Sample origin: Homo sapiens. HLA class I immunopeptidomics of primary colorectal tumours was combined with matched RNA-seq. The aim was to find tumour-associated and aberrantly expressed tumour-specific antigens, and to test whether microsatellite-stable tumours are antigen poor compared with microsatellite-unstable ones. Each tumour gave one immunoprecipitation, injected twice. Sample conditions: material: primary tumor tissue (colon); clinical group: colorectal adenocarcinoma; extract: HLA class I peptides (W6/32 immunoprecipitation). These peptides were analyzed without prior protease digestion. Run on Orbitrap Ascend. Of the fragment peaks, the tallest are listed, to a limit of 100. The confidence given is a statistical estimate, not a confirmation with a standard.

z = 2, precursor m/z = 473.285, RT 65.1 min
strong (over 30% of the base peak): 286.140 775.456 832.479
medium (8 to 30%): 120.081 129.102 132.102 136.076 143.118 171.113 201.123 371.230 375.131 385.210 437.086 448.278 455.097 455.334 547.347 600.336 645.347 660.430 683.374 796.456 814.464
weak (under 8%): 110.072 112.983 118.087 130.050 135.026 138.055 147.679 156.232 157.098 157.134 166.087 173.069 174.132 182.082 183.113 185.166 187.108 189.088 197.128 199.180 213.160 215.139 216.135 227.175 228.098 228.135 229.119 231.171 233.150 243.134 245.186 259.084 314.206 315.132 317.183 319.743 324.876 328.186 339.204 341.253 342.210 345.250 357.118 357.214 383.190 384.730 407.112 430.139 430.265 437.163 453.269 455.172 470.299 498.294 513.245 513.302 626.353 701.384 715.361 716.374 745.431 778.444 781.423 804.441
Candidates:
1. IGDLVKSTL: firm
Chemical formula: C42H76N10O14
Monoisotopic mass: 944.5542 Da
Share of listed intensity explained: 56%
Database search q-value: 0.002
Residues whose order the peaks leave open: K6-S7
Explained peaks: [(132.10, "y_1+"), (143.12, "a_2+"), (171.11, "b_2+"), (185.17, "int. LV-CO"), (189.09, "int. ST"), (201.12, "int. DL-CO"), (213.16, "int. LV"), (215.14, "y_2-H2O+"), (216.14, "int. KS"), (229.12, "int. DL"), (233.15, "y_2+"), (286.14, "b_3+"), (317.18, "int. KST"), (328.19, "int. DLV"), (341.25, "int. LVK"), (357.21, "b_7++"), (385.21, "int. GDLV"), (430.27, "y_4-H2O+"), (448.28, "y_4+"), (470.30, "a_5+"), (498.29, "b_5+"), (547.35, "y_5+"), (660.43, "y_6+"), (775.46, "y_7+"), (796.46, "b_8-H2O+"), (814.46, "b_8+"), (832.48, "y_8+")]